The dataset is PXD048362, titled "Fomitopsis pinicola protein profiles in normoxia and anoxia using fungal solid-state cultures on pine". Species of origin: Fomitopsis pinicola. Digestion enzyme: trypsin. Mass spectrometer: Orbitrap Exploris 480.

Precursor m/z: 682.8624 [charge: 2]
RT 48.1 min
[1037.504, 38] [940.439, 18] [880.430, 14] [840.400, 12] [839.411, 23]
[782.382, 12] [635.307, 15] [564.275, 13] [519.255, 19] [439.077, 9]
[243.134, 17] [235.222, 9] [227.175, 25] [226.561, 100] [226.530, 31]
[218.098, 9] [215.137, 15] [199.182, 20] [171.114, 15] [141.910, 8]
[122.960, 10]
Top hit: ILTPTGFATSNSR - 0.50 / LLTPTGFATSNSR - 0.50
I/L variants: identical fragment masses.
Measured neutral mass: 1363.710 Da
Explained peaks (top candidate):
ion	m/z
a2	199.182
internal LT	215.137
b2	227.175
y10^2	519.255
y5	564.275
y6	635.307
y7	782.382
y8	839.411
y9	940.439
y10	1037.504